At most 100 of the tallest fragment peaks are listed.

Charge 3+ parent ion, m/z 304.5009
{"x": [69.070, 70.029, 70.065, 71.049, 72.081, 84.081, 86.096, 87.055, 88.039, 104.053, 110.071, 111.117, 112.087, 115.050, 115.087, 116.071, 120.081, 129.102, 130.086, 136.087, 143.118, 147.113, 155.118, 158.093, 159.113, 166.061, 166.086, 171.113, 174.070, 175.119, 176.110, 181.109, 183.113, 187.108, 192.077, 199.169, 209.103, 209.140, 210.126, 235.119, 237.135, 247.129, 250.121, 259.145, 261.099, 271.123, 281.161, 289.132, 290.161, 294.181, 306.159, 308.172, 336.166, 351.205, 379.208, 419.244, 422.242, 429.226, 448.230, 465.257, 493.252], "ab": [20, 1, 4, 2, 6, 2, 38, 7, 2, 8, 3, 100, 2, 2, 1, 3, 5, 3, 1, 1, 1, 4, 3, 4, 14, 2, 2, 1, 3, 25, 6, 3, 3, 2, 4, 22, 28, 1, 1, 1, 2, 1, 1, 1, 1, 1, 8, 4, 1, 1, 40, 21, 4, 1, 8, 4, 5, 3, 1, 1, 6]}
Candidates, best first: {"AHVANIMR": "99%"}
Modified residues: none | Share of listed intensity explained: 47% | Bonds covered: 6 of 7 | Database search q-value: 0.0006
Assignments:
- 72.081: Imm-V
- 86.096: Imm-L/I
- 87.055: Imm-N
- 104.053: Imm-M
- 110.071: Imm-H
- 112.087: Imm-R-NH3
- 143.118: internal-VA-CO
- 158.093: y1-NH3+
- 171.113: internal-VA
- 175.119: y1+
- 181.109: a2+
- 209.103: b2+
- 209.140: internal-HV-CO
- 210.126: y3++
- 237.135: internal-HV
- 247.129: b5++
- 289.132: y2-NH3+
- 290.161: b3-H2O+
- 306.159: y2+
- 308.172: b3+
- 379.208: b4+
- 419.244: y3+
- 465.257: a5+
- 493.252: b5+

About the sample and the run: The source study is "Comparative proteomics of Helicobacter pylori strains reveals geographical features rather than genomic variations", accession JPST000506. Recorded for this sample: organism: Helicobacter pylori. The digestion used trypsin.